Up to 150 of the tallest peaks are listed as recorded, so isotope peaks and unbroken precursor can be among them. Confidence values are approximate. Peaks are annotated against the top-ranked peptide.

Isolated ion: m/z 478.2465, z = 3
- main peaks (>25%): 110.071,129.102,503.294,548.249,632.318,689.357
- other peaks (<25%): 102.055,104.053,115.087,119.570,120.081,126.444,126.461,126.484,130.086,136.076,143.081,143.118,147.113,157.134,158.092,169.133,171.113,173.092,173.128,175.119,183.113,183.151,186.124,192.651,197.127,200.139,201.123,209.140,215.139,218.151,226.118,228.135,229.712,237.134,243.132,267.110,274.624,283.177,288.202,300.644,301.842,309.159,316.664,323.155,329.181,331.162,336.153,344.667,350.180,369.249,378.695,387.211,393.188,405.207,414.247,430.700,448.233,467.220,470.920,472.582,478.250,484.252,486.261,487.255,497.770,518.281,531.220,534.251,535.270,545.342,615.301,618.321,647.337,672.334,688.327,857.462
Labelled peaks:
y1 175.119
y3 448.233
y4 535.270
y5 632.318
y5++ 316.664
b3 331.162
b6 688.327
b6++ 344.667
y1-NH3 158.092
y5-NH3 615.301
b6-NH3++ 336.153
b9-H2O++ 484.252
Interpretation: KSDKNDLPSIC[Carbamidomethyl]R (0.99)
Formula: C58H101N19O21S
Calculated monoisotopic mass: 1431.7140 Da
Matched intensity: 23%
Bond coverage: 6 of 11
Protein: Non-structural maintenance of chromosomes element 4 (SMACR_01338, A0A8S8ZUV1)
Organism: Sordaria macrospora
Neutral mass: 1431.718 Da
Order not fixed by the main ion series: K1-D3, K4-D6, I10-C11

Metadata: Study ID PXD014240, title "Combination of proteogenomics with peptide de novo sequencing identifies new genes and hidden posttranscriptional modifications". The sample analysed here came from Sordaria macrospora. Sample details: strain: R19027 (wild type); genotype: wild type; genome: PRJNA391581; material: mycelium; time: 7 days; medium: BMM liquid medium; method: trypsin digestion, pH 8. For digestion, trypsin was used.